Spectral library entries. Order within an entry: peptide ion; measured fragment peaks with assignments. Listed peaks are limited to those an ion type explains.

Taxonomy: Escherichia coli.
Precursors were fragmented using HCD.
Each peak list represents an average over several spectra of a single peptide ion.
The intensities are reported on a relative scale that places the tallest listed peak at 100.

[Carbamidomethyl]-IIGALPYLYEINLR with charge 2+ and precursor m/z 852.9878
136.077	6 [imm. Y]
143.119	100 [a1]
157.135	2 [internal AL-CO]
171.114	3 [b1]
175.121	6 [y1]
185.131	2 [internal AL]
211.146	2 [internal LP]
228.137	5 [internal IN]
233.131	2 [internal PY-CO]
242.152	7 [internal IGA]
256.204	74 [a2]
261.126	4 [internal PY]
284.199	22 [b2]
341.221	76 [b3]
357.182	2 [internal EIN]
374.210	3 [internal LPY]
384.266	3 [a4]
385.219	2 [y3-NH3]
412.259	61 [b4]
515.333	7 [y4]
525.343	2 [b5]
644.377	3 [y5]
666.326	3 [internal PYLYE]
779.407	3 [internal PYLYEI]
807.446	8 [y6]
920.522	5 [y7]
1083.592	5 [y8]
1163.611	3 [y9-NH3]
1180.645	96 [y9]
1190.641	3 [b10]
1293.733	12 [y10]
1364.773	5 [y11]
1421.793	38 [y12]
1534.885	3 [y13]
P(correct): 99%

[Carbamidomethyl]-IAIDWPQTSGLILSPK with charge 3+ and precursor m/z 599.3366
129.104	15 [y1-H2O]
143.119	100 [a1]
147.114	17 [y1]
159.093	34 [imm. W]
214.157	42 [a2]
226.121	24 [internal PQ]
229.121	8 [internal ID]
242.152	47 [b2]
244.168	29 [y2]
309.157	7 [internal PQT-H2O]
327.174	7 [internal PQT]
331.200	24 [y3]
355.238	7 [b3]
415.197	6 [internal IDW]
444.286	5 [y4]
470.266	47 [b4]
557.370	12 [y5]
628.353	11 [a5]
656.344	9 [b5]
727.477	14 [y7]
814.503	15 [y8]
915.554	20 [y9]
1026.592	8 [y10-NH3]
P(correct): 99%

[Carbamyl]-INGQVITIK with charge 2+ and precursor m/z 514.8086
72.082	8 [imm. V]
84.046	3 [imm. Q-NH3]
84.082	5 [imm. K-NH3]
86.098	71 [imm. L/I]
87.057	5 [imm. N]
101.072	4 [imm. Q]
129.104	100 [a1]
130.088	7 [y1-NH3]
147.114	18 [y1]
157.099	30 [b1]
172.073	2 [internal NG]
185.166	2 [internal VI-CO]
186.089	3 [internal GQ]
187.146	3 [internal IT-CO]
197.130	2 [internal IT-H2O]
200.141	2 [internal QV-CO]
213.161	2 [internal VI]
215.141	2 [internal IT]
228.136	8 [internal QV]
254.115	2 [b2-NH3]
260.199	6 [y2]
271.143	4 [b2]
285.158	7 [internal GQV]
300.132	8 [internal NGQ]
311.137	3 [b3-NH3]
314.209	2 [internal VIT]
328.163	3 [b3]
361.247	19 [y3]
398.246	1 [internal GQVI]
399.202	6 [internal NGQV]
439.198	2 [b4-NH3]
456.224	2 [b4]
474.333	11 [y4]
538.262	1 [b5-NH3]
555.295	2 [b5]
573.400	11 [y5]
701.459	3 [y6]
758.484	13 [y7]
855.500	5 [y8-NH3]
872.527	16 [y8]
P(correct): 99%

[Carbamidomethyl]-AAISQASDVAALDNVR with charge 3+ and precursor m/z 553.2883
115.088	11 [internal AA-CO]
143.083	8 [internal AA]
143.119	42 [internal VA-CO]
157.135	39 [internal AI-CO]
171.115	7 [internal VA]
172.109	47 [a2]
173.129	19 [internal IS-CO]
175.120	37 [y1]
185.130	35 [internal AI]
187.110	13 [internal DV-CO]
200.105	75 [b2]
201.126	7 [internal IS]
203.068	11 [internal SD]
215.104	7 [internal DV]
216.100	15 [internal SQ]
257.162	7 [y2-NH3]
274.189	6 [y2]
287.137	10 [internal SQA]
300.163	8 [y5-NH3²⁺]
313.190	41 [b3]
371.205	7 [y3-NH3]
382.211	9 [b4-H2O]
388.233	44 [y3]
400.224	14 [b4]
402.165	6 [internal QASD]
503.262	67 [y4]
510.270	11 [b5-H2O]
528.279	15 [b5]
599.321	36 [b6]
616.346	63 [y5]
687.384	100 [y6]
758.422	96 [y7]
801.381	32 [b8]
857.490	12 [y8]
972.518	9 [y9]
P(correct): 99%

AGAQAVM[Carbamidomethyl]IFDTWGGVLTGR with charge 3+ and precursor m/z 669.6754
143.119	5 [internal AV-CO]
158.094	5 [y1-NH3]
159.079	3 [internal TG]
159.093	62 [imm. W]
171.114	3 [internal AV]
175.120	13 [y1]
187.146	4 [internal LT-CO]
214.120	5 [internal GGV]
215.117	3 [y2-NH3]
215.141	4 [internal LT]
232.142	8 [y2]
257.126	4 [internal GAQ]
271.142	3 [internal AQA]
299.175	2 [internal QAV]
316.165	5 [y3-NH3]
328.164	5 [b4]
333.191	26 [y3]
399.200	2 [b5]
429.250	4 [y4-NH3]
446.276	52 [y4]
498.269	2 [b6]
545.346	11 [y5]
602.367	34 [y6]
642.356	3 [y7-NH3]
659.389	100 [y7]
845.470	13 [y8]
1208.616	3 [y11]
1321.704	2 [y12]
P(correct): 98%